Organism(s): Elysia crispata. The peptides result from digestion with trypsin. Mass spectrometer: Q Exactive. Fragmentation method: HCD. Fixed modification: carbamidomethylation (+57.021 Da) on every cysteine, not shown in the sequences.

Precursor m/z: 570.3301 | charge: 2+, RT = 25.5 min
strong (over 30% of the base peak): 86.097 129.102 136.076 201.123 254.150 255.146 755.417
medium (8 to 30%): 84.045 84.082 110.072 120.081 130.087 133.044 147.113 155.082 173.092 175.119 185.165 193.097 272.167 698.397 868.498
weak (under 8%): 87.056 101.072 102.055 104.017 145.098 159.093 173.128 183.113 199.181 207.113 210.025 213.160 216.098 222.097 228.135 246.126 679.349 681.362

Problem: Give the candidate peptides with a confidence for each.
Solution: ATVIGPNQAIR [0.99]

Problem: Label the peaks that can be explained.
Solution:
- imm L/I, 86.097
- y7, 755.417
- b3-H2O, 254.150
- internal TV, 201.123
- y1, 175.119
- y6, 698.397
- y8, 868.498
- b2, 173.092
- b2-H2O, 155.082
- internal VI-CO, 185.165
- imm Q-NH3, 84.045
- internal TV-CO, 173.128
- internal VI, 213.160
- imm N, 87.056
- imm Q, 101.072
- internal TV-H2O, 183.113
- y6-NH3, 681.362
- a2, 145.098

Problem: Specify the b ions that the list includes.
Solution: b2.